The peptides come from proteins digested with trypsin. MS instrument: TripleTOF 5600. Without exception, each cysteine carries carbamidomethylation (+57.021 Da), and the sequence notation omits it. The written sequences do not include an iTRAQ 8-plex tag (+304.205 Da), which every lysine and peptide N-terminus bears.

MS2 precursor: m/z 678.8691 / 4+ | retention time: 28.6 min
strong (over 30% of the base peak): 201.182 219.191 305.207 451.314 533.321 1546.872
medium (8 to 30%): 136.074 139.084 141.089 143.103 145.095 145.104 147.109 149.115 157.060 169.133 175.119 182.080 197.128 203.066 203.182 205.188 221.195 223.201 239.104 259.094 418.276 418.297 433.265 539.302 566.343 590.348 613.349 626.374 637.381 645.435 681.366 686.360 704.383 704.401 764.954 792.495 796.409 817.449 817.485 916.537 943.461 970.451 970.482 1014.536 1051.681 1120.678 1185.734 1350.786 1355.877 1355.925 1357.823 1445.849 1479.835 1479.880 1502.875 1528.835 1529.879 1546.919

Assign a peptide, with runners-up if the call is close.
IDGNLVIRPYTPVSSDDDK
How sure: very high

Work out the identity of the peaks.
136.074 = imm(Y); 418.297 = b1; 451.314 = y1; 533.321 = b2; 566.343 = y2; 590.348 = b3; 681.366 = y3; 704.383 = b4; 764.954 = b11-H2O(2+); 796.409 = y4; 817.485 = b5; 916.537 = b6; 970.451 = y6; 1185.734 = b8; 1445.849 = b10; 1529.879 = b11-NH3; 1546.872 = b11

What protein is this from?
NADH-cytochrome b5 reductase (CYB5R3, A0A1W7GKK0), residues 62 to 80; number of other genes with the same peptide: 1.

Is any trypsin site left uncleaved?
The peptide contains none.

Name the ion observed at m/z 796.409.
The peak at m/z 796.409 is assigned to y4, which represents the last 4 residues (DDDK), charge 1+.